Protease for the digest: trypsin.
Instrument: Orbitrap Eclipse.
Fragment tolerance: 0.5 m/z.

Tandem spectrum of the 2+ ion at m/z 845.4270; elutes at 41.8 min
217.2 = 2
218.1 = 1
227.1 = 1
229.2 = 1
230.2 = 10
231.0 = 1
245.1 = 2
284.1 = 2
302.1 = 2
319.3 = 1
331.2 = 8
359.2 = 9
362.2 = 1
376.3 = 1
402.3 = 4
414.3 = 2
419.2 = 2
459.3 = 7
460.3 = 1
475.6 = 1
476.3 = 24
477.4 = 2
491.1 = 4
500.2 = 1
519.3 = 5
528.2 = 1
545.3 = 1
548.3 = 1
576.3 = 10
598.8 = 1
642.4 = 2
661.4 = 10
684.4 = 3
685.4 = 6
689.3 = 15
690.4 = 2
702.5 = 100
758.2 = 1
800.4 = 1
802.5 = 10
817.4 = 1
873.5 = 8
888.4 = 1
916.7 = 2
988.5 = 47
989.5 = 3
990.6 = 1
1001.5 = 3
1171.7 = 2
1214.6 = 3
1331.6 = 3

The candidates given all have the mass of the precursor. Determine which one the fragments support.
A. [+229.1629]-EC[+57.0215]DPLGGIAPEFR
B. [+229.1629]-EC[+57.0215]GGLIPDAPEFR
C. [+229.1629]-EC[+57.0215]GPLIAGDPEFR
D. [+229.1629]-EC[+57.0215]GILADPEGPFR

Answer D: [+229.1629]-EC[+57.0215]GILADPEGPFR. Matched b and y ions: 5 for A, 6 for B, 6 for C and 16 for D.

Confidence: 99%
Peak identities: 702.5 -> y6 | 988.5 -> b7 | 476.3 -> y4 | 689.3 -> b4 | 802.5 -> b5 | 661.4 -> a4 | 576.3 -> b3 | 359.2 -> b1 | 331.2 -> a1 | 873.5 -> b6 | 459.3 -> y4-NH3 | 685.4 -> y6-NH3 | 519.3 -> b2 | 402.3 -> y3-NH3 | 491.1 -> a2 | 989.5 -> b7 13C | 1331.6 -> y12 | 1214.6 -> b9 | 684.4 -> y6-H2O | 1001.5 -> y9 | 477.4 -> y4 13C | 419.2 -> y3 | 690.4 -> b4 13C | 460.3 -> y4-NH3 13C